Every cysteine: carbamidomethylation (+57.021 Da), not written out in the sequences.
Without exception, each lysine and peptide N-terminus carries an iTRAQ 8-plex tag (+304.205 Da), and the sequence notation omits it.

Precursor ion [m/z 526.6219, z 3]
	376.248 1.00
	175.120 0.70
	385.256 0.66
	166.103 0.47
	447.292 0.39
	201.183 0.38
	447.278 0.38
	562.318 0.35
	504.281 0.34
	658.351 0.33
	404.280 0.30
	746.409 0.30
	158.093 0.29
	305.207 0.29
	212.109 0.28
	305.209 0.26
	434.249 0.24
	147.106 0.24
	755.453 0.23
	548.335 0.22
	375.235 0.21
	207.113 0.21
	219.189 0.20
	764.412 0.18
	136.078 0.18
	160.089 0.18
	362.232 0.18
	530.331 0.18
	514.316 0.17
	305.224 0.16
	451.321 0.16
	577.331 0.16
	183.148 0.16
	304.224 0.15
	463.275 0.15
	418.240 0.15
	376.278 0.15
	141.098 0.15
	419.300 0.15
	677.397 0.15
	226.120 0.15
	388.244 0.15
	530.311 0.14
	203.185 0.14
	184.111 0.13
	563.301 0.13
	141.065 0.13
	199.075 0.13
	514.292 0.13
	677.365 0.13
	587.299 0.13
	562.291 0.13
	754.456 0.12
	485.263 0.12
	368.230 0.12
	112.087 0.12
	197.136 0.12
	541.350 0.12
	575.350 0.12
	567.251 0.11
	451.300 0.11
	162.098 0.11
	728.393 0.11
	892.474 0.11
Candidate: AAQEQELESLR
P(correct): 99%
Modifications: only the fixed ones
Monoisotopic mass: 1576.8364 Da
Error: +4.8 ppm
Matched intensity: 27%
Backbone bonds with an ion: 7 of 10
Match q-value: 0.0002
Source protein: Coiled-coil domain-containing protein 22 (CCDC22, A0ABI7W8B4)
Taxon: Felis catus
Observed mass: 1576.844 Da
Peak labels: {"y_1": 175.120, "y_3": 375.235, "y_4": 504.281, "y_6": 746.409, "b_1": 376.248, "b_2": 447.292, "b_3": 575.350, "y_1-NH3": 158.093, "y_6-H2O": 728.393, "a_2": 419.300, "immonium R-NH3": 112.087}

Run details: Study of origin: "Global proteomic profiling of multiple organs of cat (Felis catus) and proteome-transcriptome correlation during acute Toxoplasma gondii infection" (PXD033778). Derived from Felis catus. Experimental condition: time: 7 days post-infection. The sample was digested using trypsin. What were the spectra measured on? TripleTOF 5600.